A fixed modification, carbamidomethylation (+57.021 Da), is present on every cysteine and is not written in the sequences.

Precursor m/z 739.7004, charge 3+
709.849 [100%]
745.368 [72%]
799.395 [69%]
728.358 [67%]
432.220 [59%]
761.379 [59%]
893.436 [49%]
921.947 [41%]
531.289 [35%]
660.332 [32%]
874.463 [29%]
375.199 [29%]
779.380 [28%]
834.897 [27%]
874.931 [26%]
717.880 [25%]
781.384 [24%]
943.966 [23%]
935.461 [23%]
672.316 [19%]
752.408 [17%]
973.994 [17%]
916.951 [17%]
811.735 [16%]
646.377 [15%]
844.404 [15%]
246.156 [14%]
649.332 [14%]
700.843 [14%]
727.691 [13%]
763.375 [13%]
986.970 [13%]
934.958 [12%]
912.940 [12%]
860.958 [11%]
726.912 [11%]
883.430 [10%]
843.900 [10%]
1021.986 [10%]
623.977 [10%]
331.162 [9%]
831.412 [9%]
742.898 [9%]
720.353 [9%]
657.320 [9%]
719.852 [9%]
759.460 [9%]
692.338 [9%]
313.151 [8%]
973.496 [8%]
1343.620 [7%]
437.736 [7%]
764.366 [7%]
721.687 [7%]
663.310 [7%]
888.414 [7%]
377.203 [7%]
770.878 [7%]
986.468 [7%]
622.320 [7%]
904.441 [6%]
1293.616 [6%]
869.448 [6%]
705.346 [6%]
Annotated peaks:
y(2) +AR: 246.16
y(3) +E: 375.20
y(4) +G: 432.22
y(5) +V: 531.29
y(6) +E: 660.33
y(7) +T: 761.38
y(8) +L: 874.46
y(8)^2: 437.74
y(14)^2: 709.85
y(15)^2 +A: 745.37
y(17)^2 +TA: 831.41
y(19)^2 +PQ: 943.97
b(4): 331.16
b(7) +PQT: 657.32
b(8) +A: 728.36
b(9) +A: 799.40
b(15): 1343.62
y(14)-H2O^2: 700.84
y(19)-H2O^2: 934.96
y(19)-NH3^2: 935.46
b(4)-H2O: 313.15
b(9)-H2O: 781.38
Match: ASTAPQTAAPAGDGFLTEVGEAR (secure)
Mods: none
Precursor error: +3.8 ppm
Explained intensity: 55%
Termini: one end was not made by the enzyme
Residues whose order the peaks leave open: A1-A4, P5-Q6, P10-F15, A22-R23

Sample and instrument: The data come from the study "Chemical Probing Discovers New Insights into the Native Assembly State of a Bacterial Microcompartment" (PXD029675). Organism: Salmonella enterica subsp. enterica serovar Typhimurium str. LT2. The protein sample was treated with trypsin for digestion. Run on Orbitrap Fusion Lumos, fragmented with CID.